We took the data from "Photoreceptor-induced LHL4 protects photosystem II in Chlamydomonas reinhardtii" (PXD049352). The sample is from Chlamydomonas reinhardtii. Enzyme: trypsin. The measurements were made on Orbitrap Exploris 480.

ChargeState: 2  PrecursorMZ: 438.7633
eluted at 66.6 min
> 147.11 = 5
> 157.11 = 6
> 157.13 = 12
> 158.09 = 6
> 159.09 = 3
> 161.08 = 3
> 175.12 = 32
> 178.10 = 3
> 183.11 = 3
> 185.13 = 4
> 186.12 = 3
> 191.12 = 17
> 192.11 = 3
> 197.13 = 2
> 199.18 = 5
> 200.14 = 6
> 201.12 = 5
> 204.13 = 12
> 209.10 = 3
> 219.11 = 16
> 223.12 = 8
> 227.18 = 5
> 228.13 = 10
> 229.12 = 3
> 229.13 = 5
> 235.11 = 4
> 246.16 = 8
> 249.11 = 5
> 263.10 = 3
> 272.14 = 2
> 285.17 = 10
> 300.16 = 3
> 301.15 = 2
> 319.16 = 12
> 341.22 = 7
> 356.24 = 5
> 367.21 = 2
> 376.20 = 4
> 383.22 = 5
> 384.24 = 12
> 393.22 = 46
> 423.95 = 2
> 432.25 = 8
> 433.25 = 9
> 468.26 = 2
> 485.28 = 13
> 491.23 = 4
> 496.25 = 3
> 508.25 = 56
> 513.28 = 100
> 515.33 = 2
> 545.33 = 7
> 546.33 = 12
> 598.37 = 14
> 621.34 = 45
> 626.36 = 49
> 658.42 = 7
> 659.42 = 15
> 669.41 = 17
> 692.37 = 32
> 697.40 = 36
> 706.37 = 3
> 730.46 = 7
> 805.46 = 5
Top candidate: FAIIIDGK - 90%
Modified residues: none; Chemical formula: C42H69N9O11; Precursor error: +0.4 ppm; Matched intensity: 12%; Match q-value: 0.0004; Protein: Phospholipid-transporting ATPase (CHLRE_12g536000v5, A0A2K3D560); Position in protein: 782-789; Organism: Chlamydomonas reinhardtii; Observed mass: 875.512 Da; Stretches of unproven order: F1-A2
Assignments: 147.11 -> y1 | 204.13 -> y2 | 319.16 -> y3 | 432.25 -> y4 | 545.33 -> y5 | 658.42 -> y6 | 219.11 -> b2 | 186.12 -> y2-H2O | 301.15 -> y3-H2O | 191.12 -> a2